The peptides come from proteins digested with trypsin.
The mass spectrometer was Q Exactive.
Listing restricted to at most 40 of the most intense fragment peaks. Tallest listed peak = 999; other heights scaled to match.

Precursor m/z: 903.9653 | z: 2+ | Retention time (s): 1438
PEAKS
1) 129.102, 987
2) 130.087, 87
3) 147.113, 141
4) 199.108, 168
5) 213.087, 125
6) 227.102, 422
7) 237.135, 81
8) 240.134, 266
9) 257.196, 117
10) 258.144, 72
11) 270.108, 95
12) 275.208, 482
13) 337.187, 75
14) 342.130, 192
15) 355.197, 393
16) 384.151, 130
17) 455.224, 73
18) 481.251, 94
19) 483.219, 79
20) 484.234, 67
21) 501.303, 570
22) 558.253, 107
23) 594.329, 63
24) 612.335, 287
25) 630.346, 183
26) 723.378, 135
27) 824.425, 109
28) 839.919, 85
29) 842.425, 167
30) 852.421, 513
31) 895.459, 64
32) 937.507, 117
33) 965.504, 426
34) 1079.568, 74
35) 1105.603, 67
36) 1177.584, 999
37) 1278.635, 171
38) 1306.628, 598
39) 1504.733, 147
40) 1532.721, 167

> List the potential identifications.
#1 (ac)-ANPRIEELPDEPEKK 0.99

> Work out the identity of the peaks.
y_1-H2O at 129.10, y_1-NH3 at 130.09, y_1 at 147.11, internal EP-CO at 199.11, internal PD at 213.09, internal EP at 227.10, internal EK-H2O at 240.13, y_2-H2O at 257.20, internal EK at 258.14, y_2 at 275.21, internal PEK-H2O at 337.19, internal PDE at 342.13, internal PEK at 355.20, b_4 at 481.25, y_4 at 501.30, b_5 at 594.33, y_5-H2O at 612.34, y_5 at 630.35, b_6 at 723.38, a_7 at 824.43, y_7 at 842.43, b_7 at 852.42, p-NH3^2+ at 895.46, y_8-H2O at 937.51, b_8 at 965.50, b_10 at 1177.58, a_11 at 1278.64, b_11 at 1306.63, a_13 at 1504.73, b_13 at 1532.72